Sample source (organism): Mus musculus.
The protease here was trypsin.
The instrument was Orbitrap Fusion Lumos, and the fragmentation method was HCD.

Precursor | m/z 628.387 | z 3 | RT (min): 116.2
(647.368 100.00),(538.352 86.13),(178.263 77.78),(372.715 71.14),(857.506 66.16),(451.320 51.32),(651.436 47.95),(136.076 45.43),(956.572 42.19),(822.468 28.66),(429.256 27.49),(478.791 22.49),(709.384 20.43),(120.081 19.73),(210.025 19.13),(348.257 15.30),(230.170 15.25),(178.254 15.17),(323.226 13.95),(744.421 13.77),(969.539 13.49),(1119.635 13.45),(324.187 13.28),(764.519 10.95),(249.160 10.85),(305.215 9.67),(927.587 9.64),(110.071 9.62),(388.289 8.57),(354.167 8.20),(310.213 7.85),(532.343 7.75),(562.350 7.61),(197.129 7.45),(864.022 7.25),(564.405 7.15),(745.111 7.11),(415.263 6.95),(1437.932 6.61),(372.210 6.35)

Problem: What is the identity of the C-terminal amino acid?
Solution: That is lysine (K).

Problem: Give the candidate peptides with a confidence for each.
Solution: [TMTpro]-NLDPLVYLLSK[TMTpro]
P(correct): 99%

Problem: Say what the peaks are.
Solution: 136.076 -> imm. Y | 305.215 -> intact tag | 310.213 -> internal PLV | 451.320 -> y1+ | 532.343 -> b2+ | 538.352 -> y2+ | 647.368 -> b3+ | 651.436 -> y3+ | 744.421 -> b4+ | 764.519 -> y4+ | 857.506 -> b5+ | 927.587 -> y5+ | 956.572 -> b6+ | 1119.635 -> b7+

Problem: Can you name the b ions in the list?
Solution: b2, b3, b4, b5, b6 and b7.